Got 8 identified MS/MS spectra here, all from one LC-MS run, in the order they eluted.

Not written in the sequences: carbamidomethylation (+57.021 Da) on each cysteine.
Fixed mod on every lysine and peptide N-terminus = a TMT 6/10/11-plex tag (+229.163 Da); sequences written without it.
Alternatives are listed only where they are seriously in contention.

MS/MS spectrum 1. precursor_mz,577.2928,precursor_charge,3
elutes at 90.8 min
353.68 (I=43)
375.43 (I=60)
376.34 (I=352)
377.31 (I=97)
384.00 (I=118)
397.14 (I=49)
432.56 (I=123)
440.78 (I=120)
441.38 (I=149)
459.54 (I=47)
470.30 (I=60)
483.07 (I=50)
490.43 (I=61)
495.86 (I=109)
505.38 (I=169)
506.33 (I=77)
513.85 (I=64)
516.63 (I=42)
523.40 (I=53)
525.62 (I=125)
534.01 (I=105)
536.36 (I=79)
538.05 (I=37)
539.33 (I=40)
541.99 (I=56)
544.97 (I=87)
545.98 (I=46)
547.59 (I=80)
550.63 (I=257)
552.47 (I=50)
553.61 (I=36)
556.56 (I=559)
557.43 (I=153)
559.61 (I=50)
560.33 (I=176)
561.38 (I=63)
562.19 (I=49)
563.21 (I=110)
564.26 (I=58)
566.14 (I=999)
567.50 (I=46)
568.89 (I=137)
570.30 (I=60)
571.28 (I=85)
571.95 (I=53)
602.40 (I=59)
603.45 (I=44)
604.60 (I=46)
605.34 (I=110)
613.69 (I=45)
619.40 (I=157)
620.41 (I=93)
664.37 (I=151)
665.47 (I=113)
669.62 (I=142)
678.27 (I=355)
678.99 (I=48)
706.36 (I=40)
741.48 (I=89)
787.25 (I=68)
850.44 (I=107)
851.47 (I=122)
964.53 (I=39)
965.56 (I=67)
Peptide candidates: {"DAFTWNM(+15.99)NEK": "confident, 99%"}
Calculated mass: 1728.8547 Da
Precursor error: +1.1 ppm
Share of listed intensity explained: 35%
Backbone bonds with an ion: 7 of 9
Measured neutral mass: 1728.857 Da
Stretches of unproven order: D1-F3
Peak identities: 376.34: y1 | 377.31: y1 iso1 | 440.78: y5++ | 505.38: y2 | 506.33: y2 iso1 | 534.01: y6++ | 556.56: b7++ | 563.21: b3 | 571.28: parent-H2O+++ | 602.40: y3-NH3 | 619.40: y3 | 664.37: b4 | 678.27: b9++ | 850.44: b5 | 964.53: b6

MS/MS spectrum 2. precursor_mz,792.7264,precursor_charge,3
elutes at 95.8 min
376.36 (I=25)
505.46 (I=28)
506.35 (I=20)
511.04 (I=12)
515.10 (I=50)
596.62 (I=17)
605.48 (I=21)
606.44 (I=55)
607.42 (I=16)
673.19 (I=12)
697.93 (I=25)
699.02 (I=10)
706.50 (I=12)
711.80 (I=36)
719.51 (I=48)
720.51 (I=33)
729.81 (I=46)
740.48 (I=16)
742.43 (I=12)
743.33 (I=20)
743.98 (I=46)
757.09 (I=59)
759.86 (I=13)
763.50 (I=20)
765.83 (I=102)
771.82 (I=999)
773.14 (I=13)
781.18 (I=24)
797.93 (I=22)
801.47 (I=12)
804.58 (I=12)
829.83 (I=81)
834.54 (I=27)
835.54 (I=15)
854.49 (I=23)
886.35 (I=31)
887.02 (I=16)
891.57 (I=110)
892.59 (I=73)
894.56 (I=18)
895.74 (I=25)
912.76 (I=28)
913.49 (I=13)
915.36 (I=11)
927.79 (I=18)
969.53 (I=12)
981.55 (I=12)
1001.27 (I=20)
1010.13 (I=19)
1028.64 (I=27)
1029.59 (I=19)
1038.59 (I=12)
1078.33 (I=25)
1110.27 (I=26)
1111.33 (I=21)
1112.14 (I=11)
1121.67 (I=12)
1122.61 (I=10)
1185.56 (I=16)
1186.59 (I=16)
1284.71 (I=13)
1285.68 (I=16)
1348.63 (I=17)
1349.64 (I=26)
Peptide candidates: {"EFVTGMSGM(+15.99)YHGDLTEK": "fairly confident, 95%"}
Calculated mass: 2375.1543 Da
Precursor error: +1.3 ppm
Share of listed intensity explained: 59%
Backbone bonds with an ion: 9 of 16
Measured neutral mass: 2375.157 Da
Stretches of unproven order: E1-V3, T4-G8, M9-Y10
Peak identities: 376.36: y1 | 505.46: y2 | 605.48: b3 | 606.44: y3 | 607.42: y3 iso1 | 719.51: y4 | 771.82: b12++ | 829.83: b13++ | 834.54: y5 | 835.54: y5 iso1 | 891.57: y6 | 892.59: y6 iso1 | 1028.64: y7 | 1029.59: y7 iso1 | 1038.59: b8

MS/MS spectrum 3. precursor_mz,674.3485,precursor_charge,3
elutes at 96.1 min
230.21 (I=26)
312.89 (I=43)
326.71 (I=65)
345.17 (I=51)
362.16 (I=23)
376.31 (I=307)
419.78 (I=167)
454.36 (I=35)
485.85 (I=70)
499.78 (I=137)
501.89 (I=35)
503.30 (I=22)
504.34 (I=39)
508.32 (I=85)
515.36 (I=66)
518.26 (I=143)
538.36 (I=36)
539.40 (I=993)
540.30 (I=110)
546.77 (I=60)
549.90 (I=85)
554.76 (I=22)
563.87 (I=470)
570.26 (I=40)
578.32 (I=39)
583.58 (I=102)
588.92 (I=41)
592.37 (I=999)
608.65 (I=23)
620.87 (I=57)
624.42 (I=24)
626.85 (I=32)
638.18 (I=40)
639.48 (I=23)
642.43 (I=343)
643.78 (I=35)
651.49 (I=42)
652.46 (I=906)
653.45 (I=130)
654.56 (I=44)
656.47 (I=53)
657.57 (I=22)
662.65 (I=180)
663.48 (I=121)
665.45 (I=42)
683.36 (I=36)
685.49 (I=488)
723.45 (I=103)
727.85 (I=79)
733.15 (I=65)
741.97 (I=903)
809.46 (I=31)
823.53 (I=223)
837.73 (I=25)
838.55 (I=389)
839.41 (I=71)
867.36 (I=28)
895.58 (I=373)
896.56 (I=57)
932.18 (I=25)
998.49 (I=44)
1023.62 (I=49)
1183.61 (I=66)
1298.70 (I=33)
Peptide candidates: {"DLGHADCQGWLYK": "confident, 99%"}
Calculated mass: 2020.0242 Da
Precursor error: -0.3 ppm
Share of listed intensity explained: 74%
Backbone bonds with an ion: 8 of 12
Measured neutral mass: 2020.024 Da
Stretches of unproven order: L2-G3, H4-A5, D6-C7, W10-L11
Peak identities: 345.17: b1 | 376.31: y1 | 419.78: b6++ or y4++ | 499.78: b7++ | 515.36: b3 | 539.40: y2 | 540.30: y2 iso1 | 563.87: b8++ | 583.58: b9-H2O++ or y7-H2O++ | 592.37: y7++ or b9++ | 624.42: a4 | 652.46: y3 or b4 | 685.49: b10++ or y9++ | 723.45: b5 | 741.97: b11++ | 823.53: b12++ | 838.55: y4 | 839.41: y4 iso1 | 895.58: y5 | 896.56: y5 iso1 | 998.49: b7 | 1023.62: y6 | 1298.70: y8

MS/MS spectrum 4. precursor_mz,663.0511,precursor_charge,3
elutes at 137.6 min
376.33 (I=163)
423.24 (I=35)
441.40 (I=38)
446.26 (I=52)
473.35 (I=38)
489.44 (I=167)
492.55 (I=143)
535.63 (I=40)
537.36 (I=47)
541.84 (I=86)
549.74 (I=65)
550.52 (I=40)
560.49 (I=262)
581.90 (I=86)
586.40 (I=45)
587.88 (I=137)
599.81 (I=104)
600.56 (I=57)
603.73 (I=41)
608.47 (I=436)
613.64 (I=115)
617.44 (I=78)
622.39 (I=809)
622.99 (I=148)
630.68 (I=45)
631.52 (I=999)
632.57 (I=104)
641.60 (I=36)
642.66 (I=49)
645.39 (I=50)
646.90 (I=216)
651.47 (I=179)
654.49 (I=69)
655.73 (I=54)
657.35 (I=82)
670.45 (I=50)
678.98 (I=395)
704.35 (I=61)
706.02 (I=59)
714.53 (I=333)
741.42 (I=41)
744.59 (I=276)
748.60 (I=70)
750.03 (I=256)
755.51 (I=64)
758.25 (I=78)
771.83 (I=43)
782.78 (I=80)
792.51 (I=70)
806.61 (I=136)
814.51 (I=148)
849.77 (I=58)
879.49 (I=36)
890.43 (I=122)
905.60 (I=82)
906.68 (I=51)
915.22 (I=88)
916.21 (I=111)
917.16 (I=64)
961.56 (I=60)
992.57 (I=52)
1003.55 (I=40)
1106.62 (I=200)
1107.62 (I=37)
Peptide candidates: {"FDSVGGLSNHIAALK": "confident, 99%"}
Calculated mass: 1986.1304 Da
Precursor error: +0.5 ppm
Share of listed intensity explained: 55%
Backbone bonds with an ion: 10 of 14
Measured neutral mass: 1986.131 Da
Stretches of unproven order: F1-D2, S3-G6
Peak identities: 376.33: y1 | 441.40: y6++ | 489.44: y2 | 541.84: y8++ | 560.49: y3 | 622.39: b10++ | 631.52: y4 | 632.57: y4 iso1 | 657.35: parent-H2O+++ | 678.98: b11++ | 714.53: b12++ | 744.59: y5 | 748.60: y13++ | 750.03: b13++ | 792.51: b6 | 905.60: b7 | 906.68: b7 iso1 | 992.57: b8 | 1106.62: b9 | 1107.62: b9 iso1

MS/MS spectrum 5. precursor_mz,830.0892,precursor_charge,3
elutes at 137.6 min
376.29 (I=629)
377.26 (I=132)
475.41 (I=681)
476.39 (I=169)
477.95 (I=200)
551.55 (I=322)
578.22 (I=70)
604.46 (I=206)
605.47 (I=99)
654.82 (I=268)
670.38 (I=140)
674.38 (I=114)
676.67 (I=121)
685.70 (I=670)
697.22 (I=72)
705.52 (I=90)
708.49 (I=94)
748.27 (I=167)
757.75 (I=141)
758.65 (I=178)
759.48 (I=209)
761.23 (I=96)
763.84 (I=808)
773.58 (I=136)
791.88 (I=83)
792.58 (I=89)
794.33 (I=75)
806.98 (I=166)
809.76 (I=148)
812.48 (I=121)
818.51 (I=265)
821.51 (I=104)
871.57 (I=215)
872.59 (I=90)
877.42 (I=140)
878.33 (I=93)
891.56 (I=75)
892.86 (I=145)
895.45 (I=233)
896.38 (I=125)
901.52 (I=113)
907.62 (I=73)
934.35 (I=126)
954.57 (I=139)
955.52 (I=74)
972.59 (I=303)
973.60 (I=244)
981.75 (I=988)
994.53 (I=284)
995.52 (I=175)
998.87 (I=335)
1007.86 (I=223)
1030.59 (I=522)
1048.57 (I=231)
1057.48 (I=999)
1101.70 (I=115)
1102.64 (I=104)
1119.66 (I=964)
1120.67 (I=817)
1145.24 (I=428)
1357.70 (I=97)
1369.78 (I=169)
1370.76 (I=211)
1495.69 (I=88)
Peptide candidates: {"QVEDGLTFPDYSDSTEVK": "confident, 99%"}
Calculated mass: 2487.2423 Da
Precursor error: +1.4 ppm
Share of listed intensity explained: 47%
Backbone bonds with an ion: 10 of 17
Measured neutral mass: 2487.246 Da
Stretches of unproven order: Q1-L6, P9-Y11
Peak identities: 376.29: y1 | 377.26: y1 iso1 | 475.41: y2 | 476.39: y2 iso1 | 604.46: y3 | 605.47: y3 iso1 | 685.70: y10++ | 705.52: y4 | 748.27: b11++ | 792.58: y5 | 809.76: y12++ | 871.57: b6 | 872.59: b6 iso1 | 907.62: y6 | 954.57: b7-H2O | 972.59: b7 | 994.53: y7 | 995.52: y7 iso1 | 1057.48: b17++ | 1101.70: b8-H2O | 1119.66: b8 | 1120.67: b8 iso1 | 1369.78: y10

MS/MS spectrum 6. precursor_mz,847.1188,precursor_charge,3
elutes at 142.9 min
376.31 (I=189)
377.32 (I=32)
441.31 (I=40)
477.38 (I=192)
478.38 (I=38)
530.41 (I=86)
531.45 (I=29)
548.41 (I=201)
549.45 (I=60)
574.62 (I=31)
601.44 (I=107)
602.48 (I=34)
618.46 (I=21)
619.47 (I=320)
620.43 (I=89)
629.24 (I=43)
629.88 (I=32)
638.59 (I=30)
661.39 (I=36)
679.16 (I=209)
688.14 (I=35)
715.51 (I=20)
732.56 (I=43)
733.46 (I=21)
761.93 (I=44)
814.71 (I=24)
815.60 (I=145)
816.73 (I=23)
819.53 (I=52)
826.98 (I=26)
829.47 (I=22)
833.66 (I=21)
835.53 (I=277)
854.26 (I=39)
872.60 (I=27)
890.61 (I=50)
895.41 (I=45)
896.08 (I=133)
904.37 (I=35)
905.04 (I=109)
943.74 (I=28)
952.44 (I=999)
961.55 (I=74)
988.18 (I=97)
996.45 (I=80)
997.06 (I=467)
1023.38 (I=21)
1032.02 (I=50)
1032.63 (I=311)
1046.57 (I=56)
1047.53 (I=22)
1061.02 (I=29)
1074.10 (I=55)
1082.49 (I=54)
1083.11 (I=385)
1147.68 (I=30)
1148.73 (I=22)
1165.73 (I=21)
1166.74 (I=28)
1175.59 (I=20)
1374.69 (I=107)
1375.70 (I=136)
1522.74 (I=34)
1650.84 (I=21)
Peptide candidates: {"DETGNNSVQTVFQGTLAATK": "fairly confident, 90%"}
Calculated mass: 2538.3331 Da
Precursor error: +0.6 ppm
Share of listed intensity explained: 54%
Backbone bonds with an ion: 10 of 19
Measured neutral mass: 2538.335 Da
Stretches of unproven order: D1-V8, Q9-T10, F12-Q13
Peak identities: 376.31: y1 | 377.32: y1 iso1 | 477.38: y2 | 478.38: y2 iso1 | 530.41: y3-H2O | 548.41: y3 | 549.45: y3 iso1 | 601.44: y4-H2O | 619.47: y4 | 620.43: y4 iso1 | 638.59: b10++ | 679.16: b11-H2O++ | 715.51: y5-NH3 | 732.56: y5 | 733.46: y5 iso1 | 815.60: y6-H2O | 816.73: y6-H2O iso1 | 833.66: y6 | 872.60: y7-H2O | 890.61: y7 | 952.44: b16-H2O++ | 996.45: b17++ | 1032.02: b18++ | 1046.57: b8 | 1047.53: b8 iso1 | 1082.49: b19++ | 1147.68: y9-H2O | 1165.73: y9 | 1374.69: b11

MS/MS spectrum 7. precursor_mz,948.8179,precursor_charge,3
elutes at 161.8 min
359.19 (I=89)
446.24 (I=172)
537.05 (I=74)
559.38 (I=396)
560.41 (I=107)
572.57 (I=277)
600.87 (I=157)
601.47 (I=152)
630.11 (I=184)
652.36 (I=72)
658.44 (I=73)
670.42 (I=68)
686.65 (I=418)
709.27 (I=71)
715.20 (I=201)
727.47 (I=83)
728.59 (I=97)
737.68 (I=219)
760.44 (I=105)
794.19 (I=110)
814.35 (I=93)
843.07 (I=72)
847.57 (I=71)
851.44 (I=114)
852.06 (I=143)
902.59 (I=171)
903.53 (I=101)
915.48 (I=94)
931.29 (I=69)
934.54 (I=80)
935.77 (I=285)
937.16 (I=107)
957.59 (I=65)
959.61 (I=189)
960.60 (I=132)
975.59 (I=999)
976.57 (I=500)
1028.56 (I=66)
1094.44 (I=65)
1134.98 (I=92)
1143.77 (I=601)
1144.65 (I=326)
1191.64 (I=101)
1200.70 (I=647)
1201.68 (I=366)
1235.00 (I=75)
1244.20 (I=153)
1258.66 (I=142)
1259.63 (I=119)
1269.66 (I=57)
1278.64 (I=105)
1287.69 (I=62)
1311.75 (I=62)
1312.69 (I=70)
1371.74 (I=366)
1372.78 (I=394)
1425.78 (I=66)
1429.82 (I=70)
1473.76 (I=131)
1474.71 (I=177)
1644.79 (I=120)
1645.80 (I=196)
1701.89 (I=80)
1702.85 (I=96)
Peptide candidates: {"ATQTESQPWIGSEGPSGPFVLSSPR": "confident, 99%"}
Calculated mass: 2843.4293 Da
Precursor error: +0.9 ppm
Share of listed intensity explained: 77%
Backbone bonds with an ion: 15 of 24
Measured neutral mass: 2843.432 Da
Stretches of unproven order: A1-E5, S12-E13, P15-S16, P18-F19, S23-R25
Peak identities: 359.19: y3 | 446.24: y4 | 537.05: b8++ | 559.38: y5 | 560.41: y5 iso1 | 572.57: y11++ | 600.87: y12++ | 630.11: b9++ | 658.44: y6 | 686.65: b10++ | 709.27: y14++ | 728.59: y15-H2O++ | 737.68: y15++ | 760.44: b5 | 794.19: y16++ | 847.57: b6 | 851.44: b14++ | 902.59: y8 | 903.53: y8 iso1 | 934.54: b16-H2O++ | 935.77: y18++ | 957.59: b7-H2O | 959.61: y9 | 960.60: y9 iso1 | 975.59: b7 | 976.57: b7 iso1 | 1028.56: y10-H2O | 1094.44: b19++ | 1143.77: y11 or b20++ | 1200.70: y12 | 1201.68: y12 iso1 | 1258.66: b9 | 1259.63: b9 iso1 | 1311.75: y13-H2O | 1312.69: y13-NH3 | 1371.74: b10 | 1372.78: b10 iso1 | 1473.76: y15 | 1644.79: b13 | 1701.89: b14 | 1702.85: b14 iso1

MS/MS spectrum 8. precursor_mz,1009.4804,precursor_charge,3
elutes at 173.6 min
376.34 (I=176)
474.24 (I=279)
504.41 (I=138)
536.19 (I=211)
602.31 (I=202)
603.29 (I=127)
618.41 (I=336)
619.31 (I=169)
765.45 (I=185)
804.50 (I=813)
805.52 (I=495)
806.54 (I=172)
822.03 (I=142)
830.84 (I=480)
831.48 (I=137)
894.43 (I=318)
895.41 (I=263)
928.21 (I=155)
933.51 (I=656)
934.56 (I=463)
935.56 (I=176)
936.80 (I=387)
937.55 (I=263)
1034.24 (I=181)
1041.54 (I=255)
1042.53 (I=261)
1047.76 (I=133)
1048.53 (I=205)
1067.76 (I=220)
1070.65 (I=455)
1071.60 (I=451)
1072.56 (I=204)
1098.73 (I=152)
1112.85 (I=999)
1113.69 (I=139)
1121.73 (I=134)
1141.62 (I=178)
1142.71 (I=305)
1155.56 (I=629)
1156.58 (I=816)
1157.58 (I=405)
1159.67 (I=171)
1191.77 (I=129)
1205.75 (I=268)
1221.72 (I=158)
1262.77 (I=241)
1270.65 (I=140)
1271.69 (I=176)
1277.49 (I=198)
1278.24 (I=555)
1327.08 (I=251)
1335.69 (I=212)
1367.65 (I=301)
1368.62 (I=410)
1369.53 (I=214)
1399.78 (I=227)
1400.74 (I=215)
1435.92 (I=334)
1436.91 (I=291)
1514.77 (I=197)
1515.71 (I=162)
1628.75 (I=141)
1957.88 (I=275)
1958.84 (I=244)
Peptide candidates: {"EDGAYEFNPDFLEEAHEWNQK": "confident, 99%"}
Calculated mass: 3025.4136 Da
Precursor error: +1.9 ppm
Share of listed intensity explained: 45%
Backbone bonds with an ion: 17 of 20
Measured neutral mass: 3025.419 Da
Stretches of unproven order: E1-D2, G3-A4, P9-D10
Peak identities: 376.34: y1 | 474.24: b2 | 504.41: y2 | 602.31: b4 | 618.41: y3 | 619.31: y3 iso1 | 765.45: b5 | 804.50: y4 | 805.52: y4 iso1 | 830.84: y11++ | 894.43: b6 | 933.51: y5 | 934.56: y5 iso1 | 936.80: y13++ | 1041.54: b7 | 1047.76: b16++ | 1070.65: y6 | 1141.62: y7 | 1155.56: b8 | 1270.65: y8 | 1277.49: y19++ | 1367.65: b10 | 1399.78: y9 | 1400.74: y9 iso1 | 1514.77: b11 | 1515.71: b11 iso1

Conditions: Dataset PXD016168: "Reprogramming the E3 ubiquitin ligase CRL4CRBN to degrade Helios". Species of origin: Homo sapiens. The sample: run type: fraction series; strain: Jurkat; material: cells; health: T-cell acute lymphoblastic leukemia cell line; time: 4 hours; tmt channels: vehicle (DMSO) x3, ALV1 1 µM, ALV2 1 µM; fraction: 24. Enzyme used for proteolysis: trypsin. The measurements used Orbitrap Fusion Lumos as the mass spectrometer and CID for fragmentation. MS2 resolution: low (0.5 m/z tolerance).